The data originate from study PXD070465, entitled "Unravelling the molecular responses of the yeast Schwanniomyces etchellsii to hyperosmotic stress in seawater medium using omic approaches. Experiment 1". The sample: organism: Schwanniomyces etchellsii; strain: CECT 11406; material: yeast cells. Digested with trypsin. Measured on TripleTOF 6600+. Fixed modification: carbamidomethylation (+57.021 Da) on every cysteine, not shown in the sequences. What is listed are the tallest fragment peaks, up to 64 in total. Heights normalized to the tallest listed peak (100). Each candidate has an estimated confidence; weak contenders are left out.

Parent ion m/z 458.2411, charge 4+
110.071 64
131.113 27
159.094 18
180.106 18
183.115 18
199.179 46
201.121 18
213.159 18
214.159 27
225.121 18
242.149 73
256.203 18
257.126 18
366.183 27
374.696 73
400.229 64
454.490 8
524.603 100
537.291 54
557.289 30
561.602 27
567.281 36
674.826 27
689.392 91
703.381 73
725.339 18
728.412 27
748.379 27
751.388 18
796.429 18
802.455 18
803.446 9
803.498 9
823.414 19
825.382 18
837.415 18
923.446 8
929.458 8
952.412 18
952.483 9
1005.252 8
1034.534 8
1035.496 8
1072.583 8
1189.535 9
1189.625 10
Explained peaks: {"400.23": "y3", "537.29": "y4", "748.38": "y6", "374.70": "y6++", "557.29": "y9++", "242.15": "b2", "366.18": "y6-NH3++", "225.12": "b2-NH3", "837.42": "b7-NH3", "214.16": "a2", "110.07": "Imm-H"}
Leading candidate: LQQISFHIDPNHPQR [90%]
Modifications: none
Elemental formula: C81H124N26O23
Theoretical neutral mass: 1828.9333 Da
Bond coverage: 5 of 14
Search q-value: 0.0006
Measured neutral mass: 1828.935 Da